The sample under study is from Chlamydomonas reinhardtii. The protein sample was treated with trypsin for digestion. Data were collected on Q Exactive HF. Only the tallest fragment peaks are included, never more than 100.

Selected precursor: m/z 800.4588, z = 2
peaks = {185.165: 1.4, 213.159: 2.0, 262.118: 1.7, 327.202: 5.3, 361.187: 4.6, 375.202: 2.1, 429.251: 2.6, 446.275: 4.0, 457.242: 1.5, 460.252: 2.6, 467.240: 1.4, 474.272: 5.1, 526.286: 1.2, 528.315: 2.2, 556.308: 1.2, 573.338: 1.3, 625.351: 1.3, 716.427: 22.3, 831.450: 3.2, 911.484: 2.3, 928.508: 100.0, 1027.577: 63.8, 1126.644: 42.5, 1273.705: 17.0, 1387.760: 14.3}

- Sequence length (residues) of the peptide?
  Residue count: 14.

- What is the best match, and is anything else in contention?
  VLNFVVPDSLLVER
Est. probability: 99%

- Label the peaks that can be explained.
  185.17,a2
213.16,b2
262.12,int. NF
327.20,b3
361.19,int. NFV
375.20,int. LNF
446.28,a4
457.24,b4-NH3
460.25,int. NFVV
474.27,b4
526.29,int. PDSLL
556.31,b5-NH3
573.34,b5
625.35,int. PDSLLV
716.43,y6
831.45,y7
911.48,y8-NH3
928.51,y8
1027.58,y9
1126.64,y10
1273.71,y11
1387.76,y12

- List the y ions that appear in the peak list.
  y6, y7, y8, y9, y10, y11 and y12.

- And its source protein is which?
  adenylate kinase (CHLRE_12g557600v5, A0A2K3D5Q3), residues 138 to 151.